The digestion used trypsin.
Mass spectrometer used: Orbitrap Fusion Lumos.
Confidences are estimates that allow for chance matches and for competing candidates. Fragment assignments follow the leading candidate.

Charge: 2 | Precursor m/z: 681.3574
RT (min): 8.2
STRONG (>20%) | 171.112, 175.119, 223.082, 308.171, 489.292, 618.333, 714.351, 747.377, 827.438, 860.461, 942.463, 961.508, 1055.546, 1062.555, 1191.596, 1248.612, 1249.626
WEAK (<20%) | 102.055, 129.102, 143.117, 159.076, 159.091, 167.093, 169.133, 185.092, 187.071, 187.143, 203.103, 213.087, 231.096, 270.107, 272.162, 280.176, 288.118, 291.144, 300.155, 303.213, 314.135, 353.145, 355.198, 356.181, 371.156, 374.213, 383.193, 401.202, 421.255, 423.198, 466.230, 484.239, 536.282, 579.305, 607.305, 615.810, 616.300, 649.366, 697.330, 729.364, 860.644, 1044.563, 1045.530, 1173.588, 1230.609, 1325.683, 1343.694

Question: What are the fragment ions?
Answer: y1 at 175.119; y2 at 303.213; y3 at 489.292; y4 at 618.333; y5 at 747.377; y6 at 860.461; y7 at 961.508; y8 at 1062.555; y9 at 1191.596; y10 at 1248.612; b2 at 171.112; b3 at 300.155; b4 at 401.202; y5-18 at 729.364; y8-17 at 1045.530; y9-18 at 1173.588; y10-18 at 1230.609; y10-18^2 at 615.810; y10-17^2 at 616.300; b4-18 at 383.193; b5-18 at 484.239; a2 at 143.117; a3 at 272.162; internal GE-28 at 159.076; internal TT-18 at 185.092; internal GE at 187.071; internal TT at 203.103; internal ET-18 at 213.087; internal ET at 231.096; internal GET-18 at 270.107; internal GET at 288.118; immonium E at 102.055; immonium W at 159.091

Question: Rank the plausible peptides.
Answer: LGETTLEEWKR, secure, 99%

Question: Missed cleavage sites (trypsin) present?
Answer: Count: 1. Location: after K10.